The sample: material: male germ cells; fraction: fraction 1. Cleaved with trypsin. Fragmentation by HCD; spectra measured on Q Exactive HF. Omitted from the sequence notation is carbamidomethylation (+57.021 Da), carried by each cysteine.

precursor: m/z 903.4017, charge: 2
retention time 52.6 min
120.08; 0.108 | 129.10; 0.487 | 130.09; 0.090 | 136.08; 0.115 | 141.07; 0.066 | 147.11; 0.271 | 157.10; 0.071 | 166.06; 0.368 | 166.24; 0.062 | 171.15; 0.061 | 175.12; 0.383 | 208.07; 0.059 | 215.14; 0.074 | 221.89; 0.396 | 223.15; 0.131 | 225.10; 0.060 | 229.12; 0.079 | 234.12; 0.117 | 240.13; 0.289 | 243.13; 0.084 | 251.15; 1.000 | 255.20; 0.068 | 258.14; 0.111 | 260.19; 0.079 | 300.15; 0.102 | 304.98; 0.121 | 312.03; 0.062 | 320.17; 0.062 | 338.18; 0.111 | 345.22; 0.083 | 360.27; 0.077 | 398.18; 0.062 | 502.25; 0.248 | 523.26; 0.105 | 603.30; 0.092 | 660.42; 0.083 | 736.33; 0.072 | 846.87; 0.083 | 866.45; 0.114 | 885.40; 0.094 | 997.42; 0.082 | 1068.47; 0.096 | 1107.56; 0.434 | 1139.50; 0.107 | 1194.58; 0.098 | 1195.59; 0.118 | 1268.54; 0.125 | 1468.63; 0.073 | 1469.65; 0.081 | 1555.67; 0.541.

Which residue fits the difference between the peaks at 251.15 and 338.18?
The gap is 87.03, which matches serine (S), residue mass 87.03.

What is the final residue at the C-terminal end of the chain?
Arginine (R)

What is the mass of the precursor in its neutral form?
(m/z − 1.00728) × 2 = 1804.789 Da.

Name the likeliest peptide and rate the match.
LHSAEEAACEFSEGIR (confidence 0.99)

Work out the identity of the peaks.
F immonium (120.08) | y1 (175.12) | a2 (223.15) | b2 (251.15) | int EGI (300.15) | b3-H2O (320.17) | b3 (338.18) | y3 (345.22) | y15(2+) (846.87) | y8 (997.42) | y9 (1068.47) | y10 (1139.50) | y11 (1268.54) | y13 (1468.63) | y14 (1555.67)